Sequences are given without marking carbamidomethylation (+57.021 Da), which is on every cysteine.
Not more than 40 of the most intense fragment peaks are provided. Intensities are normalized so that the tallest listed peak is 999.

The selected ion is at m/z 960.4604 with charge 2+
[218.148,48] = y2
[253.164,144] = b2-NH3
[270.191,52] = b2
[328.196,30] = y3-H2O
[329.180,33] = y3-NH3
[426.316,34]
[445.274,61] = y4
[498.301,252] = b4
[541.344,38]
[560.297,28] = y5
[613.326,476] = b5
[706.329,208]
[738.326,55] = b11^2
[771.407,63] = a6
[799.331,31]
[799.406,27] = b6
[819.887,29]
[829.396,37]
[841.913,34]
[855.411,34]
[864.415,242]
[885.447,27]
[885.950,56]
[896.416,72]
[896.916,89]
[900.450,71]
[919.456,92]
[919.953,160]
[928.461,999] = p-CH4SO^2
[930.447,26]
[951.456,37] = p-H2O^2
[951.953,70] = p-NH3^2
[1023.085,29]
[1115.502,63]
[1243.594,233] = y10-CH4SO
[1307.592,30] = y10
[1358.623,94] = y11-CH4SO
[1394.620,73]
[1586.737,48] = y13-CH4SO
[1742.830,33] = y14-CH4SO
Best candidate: IRIDDWEM[+15.9949]REDVQAK
How sure: 99%
Theoretical neutral mass: 1918.9207 Da; Precursor mass error: -7.5 ppm; Cleavages seen: 7 of 14; Protein: Enoyl-[acyl-carrier-protein] reductase [NADH] (fabV, A5FE91); Taxon: Flavobacterium johnsoniae; Measured neutral mass: 1918.906 Da; Order taken from the database: I1-R2, I3-D4, E7-E10, V12-Q13, A14-K15

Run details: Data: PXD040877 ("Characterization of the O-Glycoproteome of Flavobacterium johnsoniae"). The biological source of the sample is Flavobacterium johnsoniae UW101. Recorded for this sample: strain: UW101; material: soluble fraction; extract: SDS-PAGE gel bands, trypsin digest. Enzymatic digestion was performed using trypsin. Spectrometer: Orbitrap Fusion Lumos.